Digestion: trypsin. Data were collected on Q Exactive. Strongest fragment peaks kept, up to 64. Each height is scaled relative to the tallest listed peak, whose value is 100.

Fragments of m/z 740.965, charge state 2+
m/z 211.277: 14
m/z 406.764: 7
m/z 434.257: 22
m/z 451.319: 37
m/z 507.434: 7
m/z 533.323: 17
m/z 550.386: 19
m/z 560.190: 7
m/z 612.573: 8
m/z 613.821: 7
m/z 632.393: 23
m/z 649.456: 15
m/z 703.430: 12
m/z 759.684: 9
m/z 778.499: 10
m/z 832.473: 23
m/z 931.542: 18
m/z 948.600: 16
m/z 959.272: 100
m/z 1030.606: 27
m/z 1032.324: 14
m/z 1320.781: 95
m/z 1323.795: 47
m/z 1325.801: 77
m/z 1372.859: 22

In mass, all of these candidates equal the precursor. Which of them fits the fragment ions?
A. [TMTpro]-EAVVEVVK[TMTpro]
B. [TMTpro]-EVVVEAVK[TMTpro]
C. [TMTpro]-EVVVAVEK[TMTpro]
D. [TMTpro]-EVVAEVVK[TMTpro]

Option D, [TMTpro]-EVVAEVVK[TMTpro].

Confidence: 99%
What each peak is: 434.257 -> b1, 451.319 -> y1, 533.323 -> b2, 550.386 -> y2, 632.393 -> b3, 649.456 -> y3, 703.430 -> b4, 778.499 -> y4, 832.473 -> b5, 931.542 -> b6, 948.600 -> y6, 1030.606 -> b7